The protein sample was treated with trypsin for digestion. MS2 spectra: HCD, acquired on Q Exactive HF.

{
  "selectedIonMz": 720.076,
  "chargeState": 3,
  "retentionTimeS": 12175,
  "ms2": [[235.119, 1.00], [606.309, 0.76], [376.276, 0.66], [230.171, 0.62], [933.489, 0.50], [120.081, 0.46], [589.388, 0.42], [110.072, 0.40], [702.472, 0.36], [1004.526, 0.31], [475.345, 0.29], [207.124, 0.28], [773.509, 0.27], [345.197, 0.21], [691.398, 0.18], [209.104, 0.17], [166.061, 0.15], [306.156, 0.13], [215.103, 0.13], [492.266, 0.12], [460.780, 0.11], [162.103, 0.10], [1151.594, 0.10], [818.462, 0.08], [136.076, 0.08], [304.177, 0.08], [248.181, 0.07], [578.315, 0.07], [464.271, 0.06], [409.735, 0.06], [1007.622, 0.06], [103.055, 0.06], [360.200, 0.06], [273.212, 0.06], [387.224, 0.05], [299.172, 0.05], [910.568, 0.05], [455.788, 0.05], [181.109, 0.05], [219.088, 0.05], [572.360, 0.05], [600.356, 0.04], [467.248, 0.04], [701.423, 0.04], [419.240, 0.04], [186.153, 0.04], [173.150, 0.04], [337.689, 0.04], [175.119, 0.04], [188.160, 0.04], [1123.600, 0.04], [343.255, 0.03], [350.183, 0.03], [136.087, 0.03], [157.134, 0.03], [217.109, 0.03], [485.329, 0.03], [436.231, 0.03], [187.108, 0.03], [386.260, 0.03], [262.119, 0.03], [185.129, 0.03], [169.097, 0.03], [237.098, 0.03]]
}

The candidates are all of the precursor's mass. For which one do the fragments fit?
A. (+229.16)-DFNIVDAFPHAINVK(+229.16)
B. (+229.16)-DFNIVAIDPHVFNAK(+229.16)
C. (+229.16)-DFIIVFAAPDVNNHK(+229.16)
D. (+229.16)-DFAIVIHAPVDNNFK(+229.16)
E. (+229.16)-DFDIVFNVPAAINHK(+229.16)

The peptide is (+229.16)-DFNIVDAFPHAINVK(+229.16) (A). b and y ions with a match: 15 for A, 5 for B, 4 for C, 3 for D and 3 for E.

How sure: near certain
Fragment matches:
- y1, 376.276
- y2, 475.345
- y3, 589.388
- y4, 702.472
- y5, 773.509
- y6, 910.568
- y6^2, 455.788
- y7, 1007.622
- b1, 345.197
- b2, 492.266
- b3, 606.309
- b5, 818.462
- b6, 933.489
- b7, 1004.526
- b8, 1151.594
- y3-NH3, 572.360
- a2, 464.271
- a3, 578.315
- a8, 1123.600
- internal AI-CO, 157.134
- internal HA-CO, 181.109
- internal AI, 185.129
- internal VD-CO, 187.108
- internal PH-CO, 207.124
- internal HA, 209.104
- internal VD, 215.103
- internal PH, 235.119
- internal FN, 262.119
- internal AIN, 299.172
- internal PHA, 306.156
- internal PHAI, 419.240
- internal HAIN, 436.231
- H immonium, 110.072
- F immonium, 120.081
- cleaved tag, 230.171